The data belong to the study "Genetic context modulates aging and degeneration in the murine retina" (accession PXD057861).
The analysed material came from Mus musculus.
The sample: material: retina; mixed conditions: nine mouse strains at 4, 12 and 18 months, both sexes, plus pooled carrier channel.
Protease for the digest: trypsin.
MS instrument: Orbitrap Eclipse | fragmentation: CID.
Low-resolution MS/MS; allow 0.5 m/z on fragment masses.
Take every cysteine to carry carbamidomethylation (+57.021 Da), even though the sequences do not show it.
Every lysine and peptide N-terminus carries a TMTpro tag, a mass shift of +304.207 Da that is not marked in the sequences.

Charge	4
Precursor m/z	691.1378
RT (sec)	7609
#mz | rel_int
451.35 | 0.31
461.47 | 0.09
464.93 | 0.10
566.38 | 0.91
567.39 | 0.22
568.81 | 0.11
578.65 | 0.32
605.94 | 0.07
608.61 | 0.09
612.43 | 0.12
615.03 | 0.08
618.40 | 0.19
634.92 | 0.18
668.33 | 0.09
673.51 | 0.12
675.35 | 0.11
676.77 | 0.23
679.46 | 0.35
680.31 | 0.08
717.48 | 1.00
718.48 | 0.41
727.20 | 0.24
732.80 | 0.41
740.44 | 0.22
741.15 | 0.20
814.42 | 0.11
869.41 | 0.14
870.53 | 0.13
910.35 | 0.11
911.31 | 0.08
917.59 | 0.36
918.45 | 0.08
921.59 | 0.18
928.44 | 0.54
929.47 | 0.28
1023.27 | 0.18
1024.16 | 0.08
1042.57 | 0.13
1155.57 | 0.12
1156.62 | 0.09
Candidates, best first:
* VVDVPNPPFDLELTNQLDK [firm]
Elemental formula: C113[13C]14H203N25[15N]4O38
Theoretical neutral mass: 2760.5195 Da
Precursor error: +0.9 ppm
Protein: Isoform 2 of Neuronal cell adhesion molecule (Nrcam, Q810U4-2)
Protein positions: 627-645
Taxon: Mus musculus
Order taken from the database: V1-D3, P5-N6, P8-T14, N15-Q16
Ions assigned: 451.35 (y1), 566.38 (y2), 679.46 (y3), 921.59 (y5), 461.47 (y5^2), 869.41 (y12^2), 917.59 (y13^2), 1023.27 (y15^2), 618.40 (b3), 717.48 (b4), 928.44 (b6), 464.93 (b6^2), 740.44 (b11-H2O^2), 814.42 (b12^2 or b5), 567.39 (y2+i), 680.31 (y3+i), 718.48 (b4+i), 929.47 (b6+i)